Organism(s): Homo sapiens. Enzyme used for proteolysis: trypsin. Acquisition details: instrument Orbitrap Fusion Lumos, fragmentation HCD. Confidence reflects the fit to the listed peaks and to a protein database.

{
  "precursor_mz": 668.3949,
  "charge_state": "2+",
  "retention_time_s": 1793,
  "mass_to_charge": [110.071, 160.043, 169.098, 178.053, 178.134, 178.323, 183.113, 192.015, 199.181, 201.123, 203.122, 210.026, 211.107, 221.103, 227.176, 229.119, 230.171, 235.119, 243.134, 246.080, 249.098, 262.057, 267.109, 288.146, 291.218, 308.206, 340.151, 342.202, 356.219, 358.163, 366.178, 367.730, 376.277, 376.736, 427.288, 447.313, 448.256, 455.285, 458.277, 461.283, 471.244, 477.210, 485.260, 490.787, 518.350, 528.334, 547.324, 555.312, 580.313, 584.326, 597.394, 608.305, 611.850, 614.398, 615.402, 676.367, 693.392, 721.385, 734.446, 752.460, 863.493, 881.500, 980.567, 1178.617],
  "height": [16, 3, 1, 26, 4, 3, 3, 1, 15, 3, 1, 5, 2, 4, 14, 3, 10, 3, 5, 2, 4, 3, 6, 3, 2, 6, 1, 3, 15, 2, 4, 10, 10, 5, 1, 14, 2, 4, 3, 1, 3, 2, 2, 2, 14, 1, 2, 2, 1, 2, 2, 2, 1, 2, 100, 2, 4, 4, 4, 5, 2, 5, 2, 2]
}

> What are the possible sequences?
LLEVEHPAAK[TMT6plex] (confidence 99%)

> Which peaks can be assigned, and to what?
y4	615.402
immonium H	110.071
a2	199.181
b3	356.219
y3	518.350
y2	447.313
b2	227.176
intact tag	230.171
y1	376.277
int EH	267.109
int LE	243.134
y5	752.460
y5^2	376.736
y6	881.500
a6	693.392
b6	721.385
int EH-H2O	249.098
b4	455.285
int VEH	366.178
int EV	229.119
int HP	235.119
int LEV	342.202
int LEVE	471.244
int EV-CO	201.123
y7	980.567
int EVE	358.163
y8^2	555.312
y7^2	490.787
b5	584.326
y6-H2O	863.493
int EV-H2O	211.107
y4-H2O	597.394
a4	427.288
y9^2	611.850
int PA	169.098
int EVE-H2O	340.151

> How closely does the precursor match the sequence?
Since the calculated m/z is 668.3953, the error works out to -0.6 ppm.

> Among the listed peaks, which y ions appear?
y1, y2, y3, y4, y5, y6, y7, y8 and y9.